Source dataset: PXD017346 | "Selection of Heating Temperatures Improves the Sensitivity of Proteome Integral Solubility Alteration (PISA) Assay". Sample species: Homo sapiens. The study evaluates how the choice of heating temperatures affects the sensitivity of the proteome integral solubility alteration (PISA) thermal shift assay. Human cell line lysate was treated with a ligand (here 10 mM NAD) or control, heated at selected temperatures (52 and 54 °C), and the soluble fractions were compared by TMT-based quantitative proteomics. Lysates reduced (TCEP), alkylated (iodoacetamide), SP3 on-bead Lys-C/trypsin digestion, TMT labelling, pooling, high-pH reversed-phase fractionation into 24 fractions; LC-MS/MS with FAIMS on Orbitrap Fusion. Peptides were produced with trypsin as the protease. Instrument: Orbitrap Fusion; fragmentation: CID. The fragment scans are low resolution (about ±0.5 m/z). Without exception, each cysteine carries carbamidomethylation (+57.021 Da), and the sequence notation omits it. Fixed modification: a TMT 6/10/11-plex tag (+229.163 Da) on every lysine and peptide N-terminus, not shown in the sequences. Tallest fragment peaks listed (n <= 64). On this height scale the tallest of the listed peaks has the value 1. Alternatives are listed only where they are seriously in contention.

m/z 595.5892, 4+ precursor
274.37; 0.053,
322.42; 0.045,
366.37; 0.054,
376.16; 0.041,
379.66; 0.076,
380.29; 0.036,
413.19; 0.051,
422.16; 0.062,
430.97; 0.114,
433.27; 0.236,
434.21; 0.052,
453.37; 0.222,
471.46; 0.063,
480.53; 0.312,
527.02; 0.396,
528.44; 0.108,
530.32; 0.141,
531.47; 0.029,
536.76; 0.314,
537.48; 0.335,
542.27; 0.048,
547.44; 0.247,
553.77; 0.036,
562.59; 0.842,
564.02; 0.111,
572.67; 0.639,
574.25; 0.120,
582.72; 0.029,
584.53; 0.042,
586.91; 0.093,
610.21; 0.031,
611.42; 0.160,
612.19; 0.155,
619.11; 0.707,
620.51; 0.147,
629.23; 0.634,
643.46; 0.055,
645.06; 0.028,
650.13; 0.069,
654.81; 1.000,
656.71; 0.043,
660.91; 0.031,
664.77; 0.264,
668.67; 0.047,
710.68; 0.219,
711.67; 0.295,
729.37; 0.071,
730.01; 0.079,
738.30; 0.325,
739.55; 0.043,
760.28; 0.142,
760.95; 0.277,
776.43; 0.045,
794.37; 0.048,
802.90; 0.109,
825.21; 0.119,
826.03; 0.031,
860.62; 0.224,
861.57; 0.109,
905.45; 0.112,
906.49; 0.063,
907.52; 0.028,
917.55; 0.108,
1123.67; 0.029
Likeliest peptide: GPGTSFEFALAIVEALNGK
Estimated probability: 0.99
Formula: C104[13C]8H177N23[15N]2O31 | Calculated mass: 2378.3251 Da | Mass error: +1.1 ppm | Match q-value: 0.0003 | From protein: Parkinson disease protein 7 (PARK7, Q99497) | Protein positions: 157-175 | Species: Homo sapiens | Measured neutral mass: 2378.328 Da
Ion assignments: 274.37 -> y3++, 376.16 -> y1, 430.97 -> y6++, 433.27 -> y2, 434.21 -> y2 M+1, 453.37 -> b7++, 480.53 -> y7++, 527.02 -> b8++, 530.32 -> y3-NH3, 531.47 -> y3-NH3 M+1, 536.76 -> y8++, 542.27 -> b4, 547.44 -> y3, 562.59 -> b9++, 572.67 -> y9++, 611.42 -> b5-H2O, 619.11 -> b10++, 629.23 -> y10++ or b5, 643.46 -> y4-NH3, 654.81 -> b11++, 664.77 -> y11++, 738.30 -> y12++, 760.28 -> b13++, 776.43 -> b6, 802.90 -> y13++, 825.21 -> b14++, 860.62 -> y6 or b15++, 905.45 -> b7, 906.49 -> b7 M+1, 1123.67 -> b9